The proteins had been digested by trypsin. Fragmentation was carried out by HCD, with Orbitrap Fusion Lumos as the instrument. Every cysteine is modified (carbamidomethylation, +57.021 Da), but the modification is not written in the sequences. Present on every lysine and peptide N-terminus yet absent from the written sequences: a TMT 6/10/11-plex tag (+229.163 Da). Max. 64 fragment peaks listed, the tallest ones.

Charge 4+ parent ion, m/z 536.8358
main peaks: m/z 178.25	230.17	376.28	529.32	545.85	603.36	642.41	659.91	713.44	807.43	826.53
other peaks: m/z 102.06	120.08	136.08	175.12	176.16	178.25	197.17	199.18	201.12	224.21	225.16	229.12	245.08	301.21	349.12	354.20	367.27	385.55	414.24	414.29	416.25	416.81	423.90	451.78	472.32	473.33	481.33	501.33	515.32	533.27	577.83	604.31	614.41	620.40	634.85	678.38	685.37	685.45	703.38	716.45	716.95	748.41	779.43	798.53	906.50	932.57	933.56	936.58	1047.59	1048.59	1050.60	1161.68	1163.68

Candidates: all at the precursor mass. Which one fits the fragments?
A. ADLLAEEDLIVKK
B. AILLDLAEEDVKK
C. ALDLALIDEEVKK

Answer: C (ALDLALIDEEVKK).

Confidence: 99%
Peak identities:
376.28 → y1
367.27 → y2²⁺
416.81 → y3²⁺
481.33 → y4²⁺
545.85 → y5²⁺
603.36 → y6²⁺
659.91 → y7²⁺
716.45 → y8²⁺
301.21 → b1
414.29 → b2
529.32 → b3
642.41 → b4
713.44 → b5
826.53 → b6
472.32 → y4-H2O²⁺
501.33 → a3
614.41 → a4
685.45 → a5
798.53 → a6
201.12 → LD-CO internal
229.12 → LD internal
245.08 → DE internal
102.06 → E immonium
230.17 → tag ion
716.95 → y8²⁺ isotope